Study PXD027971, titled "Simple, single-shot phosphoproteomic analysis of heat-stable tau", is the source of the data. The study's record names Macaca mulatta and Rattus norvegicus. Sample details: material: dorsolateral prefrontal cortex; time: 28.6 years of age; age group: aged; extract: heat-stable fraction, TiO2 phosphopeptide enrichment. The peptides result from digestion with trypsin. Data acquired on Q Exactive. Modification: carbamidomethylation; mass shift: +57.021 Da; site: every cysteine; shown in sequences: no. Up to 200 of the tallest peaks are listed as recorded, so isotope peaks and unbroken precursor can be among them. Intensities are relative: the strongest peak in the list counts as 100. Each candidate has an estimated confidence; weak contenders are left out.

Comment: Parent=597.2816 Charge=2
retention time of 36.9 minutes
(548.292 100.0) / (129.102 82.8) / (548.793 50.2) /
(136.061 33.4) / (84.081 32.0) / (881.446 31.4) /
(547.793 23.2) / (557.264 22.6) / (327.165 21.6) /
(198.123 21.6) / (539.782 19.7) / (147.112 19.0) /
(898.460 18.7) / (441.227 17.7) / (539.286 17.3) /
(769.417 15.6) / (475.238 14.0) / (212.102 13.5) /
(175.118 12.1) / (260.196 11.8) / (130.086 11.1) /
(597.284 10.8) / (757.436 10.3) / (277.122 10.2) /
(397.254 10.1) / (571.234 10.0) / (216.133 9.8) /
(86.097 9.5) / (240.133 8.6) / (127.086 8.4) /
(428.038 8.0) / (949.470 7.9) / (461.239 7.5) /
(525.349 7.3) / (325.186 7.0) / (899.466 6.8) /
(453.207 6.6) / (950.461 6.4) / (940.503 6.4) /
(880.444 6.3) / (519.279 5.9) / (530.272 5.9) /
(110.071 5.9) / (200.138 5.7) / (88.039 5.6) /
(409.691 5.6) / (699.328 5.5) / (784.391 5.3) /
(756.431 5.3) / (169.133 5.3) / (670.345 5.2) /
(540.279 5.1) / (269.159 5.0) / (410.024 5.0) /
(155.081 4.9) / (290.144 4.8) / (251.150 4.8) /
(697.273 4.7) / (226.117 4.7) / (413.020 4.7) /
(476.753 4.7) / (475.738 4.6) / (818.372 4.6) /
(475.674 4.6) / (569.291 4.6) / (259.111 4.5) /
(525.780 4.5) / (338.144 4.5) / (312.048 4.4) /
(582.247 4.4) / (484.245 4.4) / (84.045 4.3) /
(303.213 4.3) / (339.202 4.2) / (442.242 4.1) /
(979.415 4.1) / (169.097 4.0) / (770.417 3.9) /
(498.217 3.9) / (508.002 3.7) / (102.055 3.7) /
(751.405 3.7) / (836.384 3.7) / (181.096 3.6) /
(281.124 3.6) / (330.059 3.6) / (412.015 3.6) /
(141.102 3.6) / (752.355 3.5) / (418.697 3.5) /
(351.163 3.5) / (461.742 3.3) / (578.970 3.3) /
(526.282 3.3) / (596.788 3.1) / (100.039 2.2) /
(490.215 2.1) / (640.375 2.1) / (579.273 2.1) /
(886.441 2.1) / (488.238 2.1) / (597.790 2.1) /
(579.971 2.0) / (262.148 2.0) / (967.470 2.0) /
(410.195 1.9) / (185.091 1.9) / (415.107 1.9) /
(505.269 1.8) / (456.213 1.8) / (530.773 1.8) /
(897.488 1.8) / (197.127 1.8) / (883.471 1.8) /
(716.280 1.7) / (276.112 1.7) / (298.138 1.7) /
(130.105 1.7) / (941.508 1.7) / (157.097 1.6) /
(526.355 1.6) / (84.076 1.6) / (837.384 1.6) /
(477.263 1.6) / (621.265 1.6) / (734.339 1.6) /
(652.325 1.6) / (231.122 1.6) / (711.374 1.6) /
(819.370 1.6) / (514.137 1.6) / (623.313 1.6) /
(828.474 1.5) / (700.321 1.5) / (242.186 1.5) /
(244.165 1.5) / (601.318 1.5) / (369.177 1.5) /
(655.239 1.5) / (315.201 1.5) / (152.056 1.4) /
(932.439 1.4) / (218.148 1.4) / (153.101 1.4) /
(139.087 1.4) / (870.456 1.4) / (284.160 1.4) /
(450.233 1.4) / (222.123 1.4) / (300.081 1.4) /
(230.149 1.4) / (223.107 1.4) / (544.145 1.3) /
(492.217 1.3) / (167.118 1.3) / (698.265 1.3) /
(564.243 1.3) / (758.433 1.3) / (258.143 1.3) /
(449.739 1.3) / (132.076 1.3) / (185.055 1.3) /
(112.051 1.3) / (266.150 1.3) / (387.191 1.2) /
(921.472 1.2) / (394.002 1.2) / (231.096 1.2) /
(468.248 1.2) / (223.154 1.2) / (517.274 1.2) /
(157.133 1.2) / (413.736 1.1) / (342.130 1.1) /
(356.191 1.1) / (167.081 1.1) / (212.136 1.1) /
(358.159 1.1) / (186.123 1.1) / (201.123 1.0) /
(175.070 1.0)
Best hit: S(ph)KEEDKHLK
Estimated confidence: secure, 99%
Molecular formula: C47H81N14O20P
Calculated mass: 1192.5489 Da
Explained intensity: 46%
Bonds covered: 7 of 8
From protein: Osteopontin isoform a (SPP1, F7F5M6)
Position in protein: 291-299
Taxon: Macaca mulatta
Measured neutral mass: 1192.549 Da
Residues the ladder does not order: S1-K2
Annotated peaks:
| m/z | ion |
|---|---|
| 84.045 | immonium E-H2O |
| 84.081 | immonium K-NH3 |
| 86.097 | immonium L/I |
| 88.039 | immonium D |
| 102.055 | immonium E |
| 110.071 | immonium H |
| 129.102 | y1-H2O |
| 130.086 | y1-NH3 |
| 130.105 | y1-H2O 13C |
| 147.112 | y1 |
| 198.123 | b2-H3PO4 |
| 242.186 | y2-H2O |
| 260.196 | y2 |
| 327.165 | b3-H3PO4 |
| 397.254 | y3 |
| 418.697 | b7-H3PO4++ |
| 475.238 | b8-H3PO4++ |
| 475.738 | b8-H3PO4++ 13C |
| 505.269 | y8-NH3++ |
| 525.349 | y4 |
| 526.355 | y4 13C |
| 548.292 | parent-H3PO4++ |
| 548.793 | parent-H3PO4++ 13C |
| 571.234 | b5-H3PO4 |
| 640.375 | y5 |
| 699.328 | b6-H3PO4 |
| 751.405 | y6-H2O |
| 769.417 | y6 |
| 770.417 | y6 13C |
| 836.384 | b7-H3PO4 |
| 837.384 | b7-H3PO4 13C |
| 880.444 | y7-H2O |
| 898.460 | y7 |
| 899.466 | y7 13C |
| 949.470 | b8-H3PO4 |